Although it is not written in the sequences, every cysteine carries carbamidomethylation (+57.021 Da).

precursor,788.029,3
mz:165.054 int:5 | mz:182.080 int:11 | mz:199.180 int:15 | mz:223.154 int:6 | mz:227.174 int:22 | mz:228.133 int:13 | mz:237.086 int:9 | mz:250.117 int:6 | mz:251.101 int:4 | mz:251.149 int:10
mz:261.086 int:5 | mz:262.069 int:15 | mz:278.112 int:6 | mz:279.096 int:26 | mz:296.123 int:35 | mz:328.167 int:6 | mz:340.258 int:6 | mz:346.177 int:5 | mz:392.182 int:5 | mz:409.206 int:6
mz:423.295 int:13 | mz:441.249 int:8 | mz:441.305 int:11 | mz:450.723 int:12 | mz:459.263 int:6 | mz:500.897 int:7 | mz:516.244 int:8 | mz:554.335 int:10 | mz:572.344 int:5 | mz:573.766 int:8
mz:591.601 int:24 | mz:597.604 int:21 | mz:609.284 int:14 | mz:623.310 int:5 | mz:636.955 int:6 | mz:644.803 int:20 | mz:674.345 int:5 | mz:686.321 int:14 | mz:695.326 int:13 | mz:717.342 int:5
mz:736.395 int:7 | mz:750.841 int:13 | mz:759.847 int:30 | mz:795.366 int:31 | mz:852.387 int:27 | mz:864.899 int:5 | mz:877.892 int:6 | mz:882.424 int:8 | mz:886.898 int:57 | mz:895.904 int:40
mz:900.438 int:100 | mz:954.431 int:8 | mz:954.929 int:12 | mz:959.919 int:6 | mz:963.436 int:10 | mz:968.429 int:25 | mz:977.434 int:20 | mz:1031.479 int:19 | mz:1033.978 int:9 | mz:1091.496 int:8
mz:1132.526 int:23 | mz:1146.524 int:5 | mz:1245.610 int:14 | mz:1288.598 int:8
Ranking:
  HIQSNHGLSGDAATEANSYINY (99%)
Modifications: none | Formula: C100H148N30O37 | Bonds covered: 13 of 21 | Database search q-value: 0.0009 | Neutral mass: 2361.065 Da | Residues the ladder does not order: H1-I2, Q3-H6, G7-D11
Labelled peaks:
182.080	y1
223.154	a2
228.133	IN internal
251.101	SY internal
251.149	b2
278.112	y2-H2O
279.096	y2-NH3
296.123	y2
392.182	y3-NH3
409.206	y3
573.766	b11++
609.284	b12++
644.803	b13++
686.321	b14-H2O++
695.326	b14++
717.342	b6
750.841	b15-H2O++
759.847	b15++
795.366	b16++
852.387	b17++
886.898	b18-H2O++
895.904	b18++
968.429	b19-H2O++
977.434	b19++
1033.978	b20++
1146.524	b11
1288.598	b13

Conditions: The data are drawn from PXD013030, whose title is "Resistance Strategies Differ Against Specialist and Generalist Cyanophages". Recorded for this sample: organism: Synechococcus; treatment: cyanophage infection. Digestion was done with trypsin. Peptides were fragmented with HCD and the spectra were recorded on Q Exactive.